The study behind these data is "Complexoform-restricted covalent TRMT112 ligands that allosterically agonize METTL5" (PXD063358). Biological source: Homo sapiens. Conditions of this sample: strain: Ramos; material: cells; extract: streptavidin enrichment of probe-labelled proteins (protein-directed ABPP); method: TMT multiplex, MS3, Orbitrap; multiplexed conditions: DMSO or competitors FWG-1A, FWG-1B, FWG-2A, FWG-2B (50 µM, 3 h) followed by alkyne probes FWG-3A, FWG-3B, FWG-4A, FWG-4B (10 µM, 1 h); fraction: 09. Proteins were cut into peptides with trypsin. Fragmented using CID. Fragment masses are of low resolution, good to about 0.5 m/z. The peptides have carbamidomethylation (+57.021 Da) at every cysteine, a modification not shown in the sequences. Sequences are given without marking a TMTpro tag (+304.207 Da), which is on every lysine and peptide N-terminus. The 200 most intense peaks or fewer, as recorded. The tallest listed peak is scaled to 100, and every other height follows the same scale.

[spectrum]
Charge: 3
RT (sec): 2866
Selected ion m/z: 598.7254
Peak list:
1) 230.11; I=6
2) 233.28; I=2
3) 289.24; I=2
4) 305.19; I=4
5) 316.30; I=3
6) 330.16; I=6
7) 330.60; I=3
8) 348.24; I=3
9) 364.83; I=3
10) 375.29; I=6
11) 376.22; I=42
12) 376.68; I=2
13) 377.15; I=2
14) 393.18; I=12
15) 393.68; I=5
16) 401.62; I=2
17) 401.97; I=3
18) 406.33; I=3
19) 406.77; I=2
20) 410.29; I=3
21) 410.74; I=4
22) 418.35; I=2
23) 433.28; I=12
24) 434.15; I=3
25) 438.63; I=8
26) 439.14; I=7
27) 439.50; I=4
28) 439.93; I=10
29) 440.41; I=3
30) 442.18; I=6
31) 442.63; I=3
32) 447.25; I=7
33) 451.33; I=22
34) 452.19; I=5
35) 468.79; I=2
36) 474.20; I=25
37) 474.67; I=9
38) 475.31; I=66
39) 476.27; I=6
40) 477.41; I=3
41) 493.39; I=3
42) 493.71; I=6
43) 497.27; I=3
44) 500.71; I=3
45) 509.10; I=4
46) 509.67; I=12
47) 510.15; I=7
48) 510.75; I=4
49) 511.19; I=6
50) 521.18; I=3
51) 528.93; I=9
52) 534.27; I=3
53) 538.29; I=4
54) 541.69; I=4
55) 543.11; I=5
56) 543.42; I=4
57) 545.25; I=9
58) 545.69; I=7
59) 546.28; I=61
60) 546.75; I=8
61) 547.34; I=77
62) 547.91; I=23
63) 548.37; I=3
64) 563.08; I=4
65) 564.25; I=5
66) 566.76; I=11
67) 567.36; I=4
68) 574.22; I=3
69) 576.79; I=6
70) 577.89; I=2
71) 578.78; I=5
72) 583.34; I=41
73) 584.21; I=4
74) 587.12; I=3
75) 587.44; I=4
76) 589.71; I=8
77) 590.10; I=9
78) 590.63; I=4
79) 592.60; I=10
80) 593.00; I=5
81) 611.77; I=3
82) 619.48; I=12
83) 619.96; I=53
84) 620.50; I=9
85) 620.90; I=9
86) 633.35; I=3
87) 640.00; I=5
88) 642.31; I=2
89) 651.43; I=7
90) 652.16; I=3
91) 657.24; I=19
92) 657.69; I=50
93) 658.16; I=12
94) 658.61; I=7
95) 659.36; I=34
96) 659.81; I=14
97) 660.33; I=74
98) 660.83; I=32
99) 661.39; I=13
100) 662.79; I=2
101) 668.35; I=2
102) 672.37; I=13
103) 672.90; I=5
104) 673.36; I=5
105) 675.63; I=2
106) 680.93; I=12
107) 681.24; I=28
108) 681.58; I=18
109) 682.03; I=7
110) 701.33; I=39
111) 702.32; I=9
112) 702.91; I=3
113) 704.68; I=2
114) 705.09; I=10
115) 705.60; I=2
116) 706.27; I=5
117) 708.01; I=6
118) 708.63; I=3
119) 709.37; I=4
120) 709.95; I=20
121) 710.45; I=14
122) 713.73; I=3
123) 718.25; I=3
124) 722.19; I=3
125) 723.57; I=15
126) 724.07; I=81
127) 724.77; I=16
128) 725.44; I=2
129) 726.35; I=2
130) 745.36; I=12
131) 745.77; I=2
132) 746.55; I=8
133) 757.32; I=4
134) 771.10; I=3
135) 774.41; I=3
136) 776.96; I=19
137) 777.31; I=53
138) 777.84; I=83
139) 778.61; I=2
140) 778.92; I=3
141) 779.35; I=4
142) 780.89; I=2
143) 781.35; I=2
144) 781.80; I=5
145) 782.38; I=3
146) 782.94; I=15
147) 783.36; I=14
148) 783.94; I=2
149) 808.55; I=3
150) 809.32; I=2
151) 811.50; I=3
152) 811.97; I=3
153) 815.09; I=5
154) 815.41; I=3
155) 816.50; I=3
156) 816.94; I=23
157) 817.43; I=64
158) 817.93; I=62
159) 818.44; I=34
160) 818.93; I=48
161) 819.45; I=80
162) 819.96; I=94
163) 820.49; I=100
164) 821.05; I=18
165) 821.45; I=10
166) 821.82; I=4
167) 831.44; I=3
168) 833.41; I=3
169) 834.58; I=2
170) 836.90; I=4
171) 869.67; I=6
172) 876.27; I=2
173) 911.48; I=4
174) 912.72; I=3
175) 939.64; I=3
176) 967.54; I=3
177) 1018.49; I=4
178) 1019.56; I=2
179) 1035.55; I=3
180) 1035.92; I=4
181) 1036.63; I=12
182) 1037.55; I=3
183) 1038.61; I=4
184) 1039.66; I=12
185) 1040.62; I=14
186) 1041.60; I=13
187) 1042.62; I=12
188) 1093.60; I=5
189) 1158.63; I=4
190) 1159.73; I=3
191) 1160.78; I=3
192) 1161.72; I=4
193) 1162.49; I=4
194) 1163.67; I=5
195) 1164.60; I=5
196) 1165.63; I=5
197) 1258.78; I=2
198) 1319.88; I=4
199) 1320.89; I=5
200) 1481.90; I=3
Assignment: AVPEPLKK
Reliability: very likely
Formula: C65[13C]21H147N13[15N]6O20
Theoretical neutral mass: 1793.1596 Da
Explained intensity: 17%
Bond coverage: 5 of 7
Order not shown by the fragments: P3-E4, P5-L6
Fragment ions:
- b1, 376.22
- y1-18, 433.28
- y1-18 iso1, 434.15
- y1, 451.33
- y1 iso1, 452.19
- b2, 475.31
- b2 iso1, 476.27
- y4^2, 547.34
- y6^2, 660.33
- b7^2, 672.37
- b4, 701.33
- b4 iso1, 702.32
- y7^2, 709.95
- b6, 911.48
- y6, 1319.88